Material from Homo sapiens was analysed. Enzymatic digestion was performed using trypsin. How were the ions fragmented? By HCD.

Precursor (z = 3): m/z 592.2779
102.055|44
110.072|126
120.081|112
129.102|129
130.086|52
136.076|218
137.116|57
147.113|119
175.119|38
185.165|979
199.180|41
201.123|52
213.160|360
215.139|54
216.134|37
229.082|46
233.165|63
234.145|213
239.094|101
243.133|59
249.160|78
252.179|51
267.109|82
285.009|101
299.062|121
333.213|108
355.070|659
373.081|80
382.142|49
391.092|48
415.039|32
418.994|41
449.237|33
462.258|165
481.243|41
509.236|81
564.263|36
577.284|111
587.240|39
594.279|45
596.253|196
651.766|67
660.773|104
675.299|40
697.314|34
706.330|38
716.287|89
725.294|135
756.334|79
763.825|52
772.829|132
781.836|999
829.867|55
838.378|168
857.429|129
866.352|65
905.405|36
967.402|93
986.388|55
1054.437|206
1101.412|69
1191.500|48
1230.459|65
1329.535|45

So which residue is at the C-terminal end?
Lysine, i.e. K.

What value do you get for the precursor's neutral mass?
A neutral mass of 1773.812 Da follows from (m/z − 1.00728) × 3.

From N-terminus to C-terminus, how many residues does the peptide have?
Its length is 15 residues.

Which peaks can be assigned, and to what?
imm E (102.055); imm H (110.072); y(1)-H2O (129.102); y(1)-NH3 (130.086); y(1) (147.113); a(2) (185.165); b(2) (213.160); internal-LE-CO (215.139); y(2)-H2O (216.134); y(2) (234.145); internal-LE (243.133); internal-EH (267.109); y(3) (333.213); y(4) (462.258); internal-LEEH (509.236); y(5) (577.284); y(10)^2 (596.253); y(11)-H2O^2 (651.766); y(11)^2 (660.773); y(6) (706.330); y(12)-H2O^2 (716.287); y(12)^2 (725.294); y(13)-H2O^2 (772.829); y(13)^2 (781.836); y(14)-NH3^2 (829.867); y(14)^2 (838.378); y(7) (866.352); y(8) (967.402); y(9) (1054.437); y(10) (1191.500)

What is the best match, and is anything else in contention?
VILEEHSTC(+57.02)EN(+0.98)EVSK (very high)

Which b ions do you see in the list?
b2.

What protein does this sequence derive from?
Intron Large complex component GCFC2 (GCFC2, P16383), residues 587 to 601.